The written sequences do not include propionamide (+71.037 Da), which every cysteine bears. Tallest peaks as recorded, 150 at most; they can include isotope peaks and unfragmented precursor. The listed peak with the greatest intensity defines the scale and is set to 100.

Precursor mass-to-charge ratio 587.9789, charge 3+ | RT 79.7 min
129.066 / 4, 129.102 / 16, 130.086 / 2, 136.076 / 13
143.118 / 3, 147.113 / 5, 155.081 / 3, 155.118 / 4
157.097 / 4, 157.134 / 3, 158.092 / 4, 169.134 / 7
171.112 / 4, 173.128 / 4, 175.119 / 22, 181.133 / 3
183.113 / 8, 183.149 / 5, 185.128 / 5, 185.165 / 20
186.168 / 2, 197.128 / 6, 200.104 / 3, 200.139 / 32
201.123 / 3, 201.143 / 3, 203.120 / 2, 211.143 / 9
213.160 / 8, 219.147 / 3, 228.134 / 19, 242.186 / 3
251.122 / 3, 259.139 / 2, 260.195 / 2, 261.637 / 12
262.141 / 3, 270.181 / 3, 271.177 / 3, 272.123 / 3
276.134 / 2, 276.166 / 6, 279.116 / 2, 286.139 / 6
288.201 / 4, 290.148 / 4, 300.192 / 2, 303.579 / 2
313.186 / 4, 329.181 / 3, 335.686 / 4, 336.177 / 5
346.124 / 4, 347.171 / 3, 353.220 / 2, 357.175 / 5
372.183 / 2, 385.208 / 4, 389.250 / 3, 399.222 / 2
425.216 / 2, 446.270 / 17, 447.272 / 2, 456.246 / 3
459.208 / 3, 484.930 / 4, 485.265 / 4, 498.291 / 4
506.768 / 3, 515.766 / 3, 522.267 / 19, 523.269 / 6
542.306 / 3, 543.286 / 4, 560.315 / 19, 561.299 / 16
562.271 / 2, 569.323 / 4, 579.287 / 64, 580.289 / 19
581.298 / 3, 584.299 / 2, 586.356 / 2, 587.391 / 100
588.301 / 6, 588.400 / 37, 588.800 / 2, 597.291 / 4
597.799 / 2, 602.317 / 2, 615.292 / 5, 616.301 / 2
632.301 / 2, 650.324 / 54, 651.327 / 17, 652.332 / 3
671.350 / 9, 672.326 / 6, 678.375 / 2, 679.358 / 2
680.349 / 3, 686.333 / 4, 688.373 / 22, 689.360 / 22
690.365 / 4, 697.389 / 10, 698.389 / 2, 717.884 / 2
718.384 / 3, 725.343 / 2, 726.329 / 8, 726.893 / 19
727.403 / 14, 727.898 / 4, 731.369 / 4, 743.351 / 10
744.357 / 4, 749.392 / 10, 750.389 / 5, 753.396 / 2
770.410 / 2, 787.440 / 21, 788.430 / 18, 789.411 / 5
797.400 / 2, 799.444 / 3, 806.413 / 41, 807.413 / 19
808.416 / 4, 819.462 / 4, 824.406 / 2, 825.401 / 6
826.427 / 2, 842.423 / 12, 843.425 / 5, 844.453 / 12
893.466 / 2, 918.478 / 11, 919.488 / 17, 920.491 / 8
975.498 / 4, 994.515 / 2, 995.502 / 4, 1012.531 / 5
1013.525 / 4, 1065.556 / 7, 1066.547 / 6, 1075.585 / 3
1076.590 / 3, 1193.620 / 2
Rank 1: IVGDLAQFMVQNGLTR (prob. 0.90)
Elemental formula: C77H128N22O23S; Precursor mass error: -5.4 ppm; Explained intensity: 24%; Bonds covered: 14 of 15; Source protein: Pyruvate carboxylase, mitochondrial (PC, Q29RK2); Position in protein: 913-928; Taxon: Bos taurus; Residues the ladder does not order: I1-V2
Labelled peaks:
y1-17: 158.092
y1: 175.119
a2: 185.165
a2 13C: 186.168
b2: 213.160
a3: 242.186
y2-17: 259.139
b3: 270.181
int VGD: 272.123
y2: 276.166
int GDL: 286.139
int LAQ: 313.186
y6-18(2+): 335.686
y6-17(2+): 336.177
int AQF: 347.171
int GDLA: 357.175
b4: 385.208
y3: 389.250
y4: 446.270
y4 13C: 447.272
b5: 498.291
y5-18: 542.306
y5-17: 543.286
y5: 560.315
b6: 569.323
y6-17: 671.350
y6: 688.373
y12(2+): 689.360
b7: 697.389
b7 13C: 698.389
y7-17: 770.410
y7: 787.440
b8: 844.453
y8: 918.478
b9: 975.498
y9: 1065.556
y10: 1193.620

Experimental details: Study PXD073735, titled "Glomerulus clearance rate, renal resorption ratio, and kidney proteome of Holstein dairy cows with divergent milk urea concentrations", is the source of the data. The sample was sourced from Bos taurus. Experimental condition: strain: German Holstein; material: kidney cortex and medulla; medium: total mixed ration, 15% crude protein. The proteins underwent trypsin digestion. Data were collected on Q Exactive HF.